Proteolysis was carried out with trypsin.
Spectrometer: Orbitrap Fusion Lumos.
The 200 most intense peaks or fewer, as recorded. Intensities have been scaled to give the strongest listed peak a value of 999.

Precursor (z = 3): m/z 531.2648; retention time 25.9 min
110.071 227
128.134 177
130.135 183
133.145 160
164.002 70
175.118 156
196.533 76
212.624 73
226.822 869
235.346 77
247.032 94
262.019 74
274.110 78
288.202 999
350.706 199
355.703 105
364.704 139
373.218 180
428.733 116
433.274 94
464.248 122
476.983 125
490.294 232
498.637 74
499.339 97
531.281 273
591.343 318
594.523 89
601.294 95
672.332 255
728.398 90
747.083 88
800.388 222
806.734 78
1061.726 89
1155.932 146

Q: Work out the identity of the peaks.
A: 110.071 = Imm-H, 128.134 = reporter, 130.135 = reporter, 133.145 = reporter, 175.118 = y1, 288.202 = y2, 355.703 = b4-H2O++, 364.704 = b4++, 428.733 = b5++, 433.274 = b1, 464.248 = b6++, 490.294 = b2, 591.343 = b3, 601.294 = y5-CH4SO, 672.332 = y6-CH4SO, 728.398 = b4, 800.388 = y7-CH4SO

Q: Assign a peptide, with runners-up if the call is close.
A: [+304.2071]-QGTHQAM[+15.9949]DDIR (near certain, 99%)

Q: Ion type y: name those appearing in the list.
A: y1 and y2.

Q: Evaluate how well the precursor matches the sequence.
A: The deviation from the calculated m/z of 531.2654 is -1.2 ppm.

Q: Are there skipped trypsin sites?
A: Count: 0.

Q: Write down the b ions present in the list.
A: b1, b2, b3, b4, b5 and b6.